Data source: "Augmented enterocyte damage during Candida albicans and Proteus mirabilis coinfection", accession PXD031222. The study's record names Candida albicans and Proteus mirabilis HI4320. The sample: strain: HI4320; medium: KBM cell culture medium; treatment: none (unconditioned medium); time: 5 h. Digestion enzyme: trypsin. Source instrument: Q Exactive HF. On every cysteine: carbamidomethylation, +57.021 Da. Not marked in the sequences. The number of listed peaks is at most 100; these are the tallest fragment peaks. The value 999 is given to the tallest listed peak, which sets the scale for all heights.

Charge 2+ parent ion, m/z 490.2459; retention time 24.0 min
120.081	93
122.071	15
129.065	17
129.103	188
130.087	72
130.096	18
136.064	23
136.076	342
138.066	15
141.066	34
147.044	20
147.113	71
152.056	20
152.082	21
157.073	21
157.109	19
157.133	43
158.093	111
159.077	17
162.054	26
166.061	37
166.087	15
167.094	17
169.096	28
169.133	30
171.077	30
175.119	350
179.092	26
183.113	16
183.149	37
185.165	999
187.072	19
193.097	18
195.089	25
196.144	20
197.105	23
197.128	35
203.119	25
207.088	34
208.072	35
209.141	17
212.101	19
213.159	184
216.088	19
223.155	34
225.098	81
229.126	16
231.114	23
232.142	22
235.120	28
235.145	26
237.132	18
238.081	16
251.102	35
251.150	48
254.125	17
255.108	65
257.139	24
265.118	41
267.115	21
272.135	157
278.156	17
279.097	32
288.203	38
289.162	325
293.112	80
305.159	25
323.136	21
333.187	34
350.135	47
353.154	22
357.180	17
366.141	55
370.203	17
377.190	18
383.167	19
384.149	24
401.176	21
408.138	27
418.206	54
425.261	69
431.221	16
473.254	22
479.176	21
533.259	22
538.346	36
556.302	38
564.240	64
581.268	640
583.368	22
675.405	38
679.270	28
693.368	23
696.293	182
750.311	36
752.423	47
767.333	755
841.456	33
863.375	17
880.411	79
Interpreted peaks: y1 +R 175.119, y2 +N 289.162, y3 +E 418.206, y4 +Y 581.268, y5 +D 696.293, y6 +A 767.333, y7 +I 880.411, b2 +VI 213.159, y1-H2O 157.109, y1-NH3 158.093, y2-NH3 272.135, y3-NH3 401.176, y4-NH3 564.240, y5-NH3 679.270, y6-NH3 750.311, a2 185.165, internal AD-CO 159.077, internal AD 187.072, internal DY-CO 251.102, internal YE-CO 265.118, internal DY 279.097, internal YE 293.112, internal ADY 350.135, internal DYE 408.138, internal ADYE 479.176, immonium Y 136.076
Matches: {"VIADYENR": 0.99}
Modifications: none
Precursor mass error: +0.2 ppm
Explained intensity: 67%
Source protein: Glycine--tRNA ligase beta subunit (glyS, B4EZ95)
Position in protein: 215-222
Measured neutral mass: 978.477 Da
Order not shown by the fragments: none